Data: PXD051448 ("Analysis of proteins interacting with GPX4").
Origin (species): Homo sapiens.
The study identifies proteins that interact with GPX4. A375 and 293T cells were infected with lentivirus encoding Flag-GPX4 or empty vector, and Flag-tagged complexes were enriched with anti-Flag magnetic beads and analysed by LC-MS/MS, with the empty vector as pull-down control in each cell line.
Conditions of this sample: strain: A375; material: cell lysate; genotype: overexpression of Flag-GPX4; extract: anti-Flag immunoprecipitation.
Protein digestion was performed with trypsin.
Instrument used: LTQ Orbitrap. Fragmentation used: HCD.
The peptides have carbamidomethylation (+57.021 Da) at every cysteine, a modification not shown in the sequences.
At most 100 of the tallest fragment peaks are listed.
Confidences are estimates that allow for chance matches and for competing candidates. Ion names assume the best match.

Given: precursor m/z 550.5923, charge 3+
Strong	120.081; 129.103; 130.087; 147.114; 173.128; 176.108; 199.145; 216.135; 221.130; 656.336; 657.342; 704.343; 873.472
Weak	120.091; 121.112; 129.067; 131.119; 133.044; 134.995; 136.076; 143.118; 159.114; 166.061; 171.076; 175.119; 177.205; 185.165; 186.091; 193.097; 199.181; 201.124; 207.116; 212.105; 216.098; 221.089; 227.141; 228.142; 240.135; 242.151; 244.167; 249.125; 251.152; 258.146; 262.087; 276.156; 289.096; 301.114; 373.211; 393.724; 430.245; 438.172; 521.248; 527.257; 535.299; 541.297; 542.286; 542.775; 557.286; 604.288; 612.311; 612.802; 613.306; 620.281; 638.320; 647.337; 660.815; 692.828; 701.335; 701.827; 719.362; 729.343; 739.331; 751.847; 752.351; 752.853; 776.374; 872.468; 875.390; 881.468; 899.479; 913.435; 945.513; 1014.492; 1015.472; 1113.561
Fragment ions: y1 +K = 147.11; y2 +E = 276.16; y6 = 647.34; y7 +E = 776.37; y8 +H = 913.44; y9 +T = 1014.49; y10 +V = 1113.56; y10 2+ = 557.29; y12 2+ +CQ = 701.34; y13 2+ +T = 751.85; b2 +FT = 249.13; y1-H2O = 129.10; y1-NH3 = 130.09; y2-H2O = 258.15; y11-H2O 2+ = 612.31; y11-NH3 2+ = 612.80; a2 = 221.13; int. EGN = 301.11; int. HEGN = 438.17; immonium F = 120.08; immonium C(cam) = 133.04; y13 2+ isotope = 752.35; y13 2+ 2nd isotope = 752.85
Assignment: FTCQVTHEGNTVEK (prob. 99%)
Modified residues: only the fixed ones
Molecular formula: C69H108N20O25S
Calculated monoisotopic mass: 1648.7515 Da
Mass error: +2.1 ppm
Stretches of unproven order: C3-Q4, G9-V12